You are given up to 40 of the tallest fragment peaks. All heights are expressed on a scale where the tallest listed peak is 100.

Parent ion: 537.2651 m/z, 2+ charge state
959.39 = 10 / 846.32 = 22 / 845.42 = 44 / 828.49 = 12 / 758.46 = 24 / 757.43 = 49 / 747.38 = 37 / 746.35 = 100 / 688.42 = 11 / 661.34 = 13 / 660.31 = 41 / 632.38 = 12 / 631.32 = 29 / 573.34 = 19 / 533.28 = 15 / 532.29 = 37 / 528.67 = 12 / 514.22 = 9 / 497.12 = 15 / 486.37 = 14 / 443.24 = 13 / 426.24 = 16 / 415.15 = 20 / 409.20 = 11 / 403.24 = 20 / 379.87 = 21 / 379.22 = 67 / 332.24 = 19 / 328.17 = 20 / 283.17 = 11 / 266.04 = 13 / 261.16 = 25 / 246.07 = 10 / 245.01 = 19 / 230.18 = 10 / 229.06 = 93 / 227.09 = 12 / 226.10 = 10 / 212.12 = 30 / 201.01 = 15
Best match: NNVDVEAANK
Reliability: 0.99
Modified residues: none
Theoretical neutral mass: 1072.5149 Da
Explained intensity: 60%
Bonds covered: 8 of 9
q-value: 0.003
Observed mass: 1072.516 Da
Termini: one end was not made by the enzyme
Peak identities: 201.01 a2, 212.12 b2-NH3, 229.06 b2, 261.16 y2, 328.17 b3, 332.24 y3, 403.24 y4, 415.15 a4, 426.24 b4-NH3, 443.24 b4, 514.22 y5-H2O or a5, 532.29 y5, 533.28 y5 M+1, 631.32 y6, 632.38 y6 M+1, 746.35 y7, 747.38 y7 M+1, 845.42 y8, 846.32 y8 M+1, 959.39 y9

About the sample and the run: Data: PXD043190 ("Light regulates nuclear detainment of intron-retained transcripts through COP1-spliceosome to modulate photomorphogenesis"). The sample derives from Arabidopsis thaliana. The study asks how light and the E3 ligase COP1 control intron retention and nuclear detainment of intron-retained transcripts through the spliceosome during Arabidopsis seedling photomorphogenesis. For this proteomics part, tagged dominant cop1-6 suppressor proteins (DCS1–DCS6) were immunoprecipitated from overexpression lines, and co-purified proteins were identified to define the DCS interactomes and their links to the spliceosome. Conditions of this sample: genotype: DCS5 overexpression (YFP tag); treatment: immunoprecipitation bait DCS5 (YFP tag). Digest: trypsin. Instrument: Orbitrap Fusion (fragmentation by HCD). Low-resolution MS/MS; allow 0.5 m/z on fragment masses.